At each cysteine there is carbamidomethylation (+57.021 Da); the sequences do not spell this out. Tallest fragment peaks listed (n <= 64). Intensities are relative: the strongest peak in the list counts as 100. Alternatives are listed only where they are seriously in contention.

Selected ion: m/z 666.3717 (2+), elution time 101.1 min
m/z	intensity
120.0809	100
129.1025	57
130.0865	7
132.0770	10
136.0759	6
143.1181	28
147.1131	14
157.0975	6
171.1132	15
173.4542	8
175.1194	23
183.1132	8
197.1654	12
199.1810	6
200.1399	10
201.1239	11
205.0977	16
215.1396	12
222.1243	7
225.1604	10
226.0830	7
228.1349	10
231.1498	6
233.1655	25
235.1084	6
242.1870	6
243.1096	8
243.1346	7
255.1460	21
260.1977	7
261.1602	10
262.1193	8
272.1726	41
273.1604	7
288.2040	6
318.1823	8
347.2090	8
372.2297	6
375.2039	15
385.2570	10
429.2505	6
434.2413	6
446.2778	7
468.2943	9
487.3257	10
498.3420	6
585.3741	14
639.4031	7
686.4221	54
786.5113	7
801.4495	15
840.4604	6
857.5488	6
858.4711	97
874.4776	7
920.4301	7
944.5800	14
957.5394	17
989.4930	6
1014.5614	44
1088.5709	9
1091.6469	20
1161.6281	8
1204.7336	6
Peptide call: GLFGVGDTSIIPR [99%]
Modified residues: none
Chemical formula: C60H98N16O18
Calculated monoisotopic mass: 1330.7245 Da
Precursor error: +3.3 ppm
Matched intensity: 68%
Cleavages seen: 11 of 12
From protein: NAD dependent epimerase/dehydratase family protein (HMPREF0397_1015, D5RCT0)
Protein positions: 164-176
Precursor neutral mass: 1330.729 Da
Ions assigned: 120.0809 (immonium F), 858.4711 (y8), 129.1025 (int(GV-CO)), 686.4221 (y6), 1014.5614 (y10), 272.1726 (y2), 143.1181 (a2), 233.1655 (int(LF-CO)), 175.1194 (y1), 255.1460 (y2-NH3), 957.5394 (y9), 205.0977 (int(FG)), 375.2039 (b4), 171.1132 (b2), 801.4495 (y7), 585.3741 (y5), 201.1239 (int(SI)), 261.1602 (int(LF)), 385.2570 (y3), 183.1132 (int(SI-H2O)), 1161.6281 (y11), 318.1823 (b3), 347.2090 (a4), 157.0975 (int(GV)), 498.3420 (y4), 840.4604 (y8-H2O)
Likely also present: KLFSAVSLGGLLK, 2+, precursor 666.92. Ions: 147.1131 (y1), 242.1870 (b2), 260.1977 (y2), 487.3257 (y5), 786.5113 (y8), 857.5488 (y9), 944.5800 (y10), 1091.6469 (y11), 1204.7336 (y12)

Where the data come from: The analysed material came from Fusobacterium nucleatum subsp. nucleatum ATCC 23726. The protein sample was treated with trypsin for digestion. MS instrument: Orbitrap Fusion | fragmentation: HCD.